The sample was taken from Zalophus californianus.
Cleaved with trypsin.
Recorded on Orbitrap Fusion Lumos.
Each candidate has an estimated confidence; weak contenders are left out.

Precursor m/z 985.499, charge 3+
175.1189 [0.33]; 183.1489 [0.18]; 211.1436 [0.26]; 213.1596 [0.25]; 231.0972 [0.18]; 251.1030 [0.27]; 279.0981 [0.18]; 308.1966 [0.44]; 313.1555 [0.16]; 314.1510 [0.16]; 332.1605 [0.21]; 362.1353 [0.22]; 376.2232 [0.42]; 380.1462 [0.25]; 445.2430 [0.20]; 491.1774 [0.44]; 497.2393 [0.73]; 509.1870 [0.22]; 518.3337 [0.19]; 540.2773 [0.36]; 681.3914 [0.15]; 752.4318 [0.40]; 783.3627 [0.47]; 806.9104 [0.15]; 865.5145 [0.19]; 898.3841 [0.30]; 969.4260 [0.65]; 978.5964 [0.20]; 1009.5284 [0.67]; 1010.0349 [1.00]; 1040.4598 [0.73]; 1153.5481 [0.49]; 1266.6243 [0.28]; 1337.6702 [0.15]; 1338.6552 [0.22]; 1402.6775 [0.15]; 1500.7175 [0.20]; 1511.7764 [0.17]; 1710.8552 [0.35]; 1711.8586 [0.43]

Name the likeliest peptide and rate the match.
{"DYTEIDSIPPLPLYALLAADQDTTYR": "confident, 99%"}

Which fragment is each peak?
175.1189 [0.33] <y1>; 183.1489 [0.18] <int(IP-CO)>; 211.1436 [0.26] <int(IP)>; 213.1596 [0.25] <?>; 231.0972 [0.18] <int(TE)>; 251.1030 [0.27] <a2>; 279.0981 [0.18] <b2>; 308.1966 [0.44] <int(IPP)>; 313.1555 [0.16] <?>; 314.1510 [0.16] <?>; 332.1605 [0.21] <?>; 362.1353 [0.22] <b3-H2O>; 376.2232 [0.42] <?>; 380.1462 [0.25] <b3>; 445.2430 [0.20] <int(PLYA)>; 491.1774 [0.44] <b4-H2O>; 497.2393 [0.73] <?>; 509.1870 [0.22] <b4>; 518.3337 [0.19] <int(PPLPL)>; 540.2773 [0.36] <y4>; 681.3914 [0.15] <int(PPLPLY)>; 752.4318 [0.40] <?>; 783.3627 [0.47] <y6>; 806.9104 [0.15] <?>; 865.5145 [0.19] <?>; 898.3841 [0.30] <y7>; 969.4260 [0.65] <y8>; 978.5964 [0.20] <?>; 1009.5284 [0.67] <y18(2+)>; 1010.0349 [1.00] <y18(2+) 13C>; 1040.4598 [0.73] <y9>; 1153.5481 [0.49] <y10>; 1266.6243 [0.28] <y11>; 1337.6702 [0.15] <y12>; 1338.6552 [0.22] <?>; 1402.6775 [0.15] <?>; 1500.7175 [0.20] <y13>; 1511.7764 [0.17] <?>; 1710.8552 [0.35] <y15>; 1711.8586 [0.43] <y15 13C>

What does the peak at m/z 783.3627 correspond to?
The m/z 783.3627 peak is y6, meaning the last 6 residues (QDTTYR), charge 1+.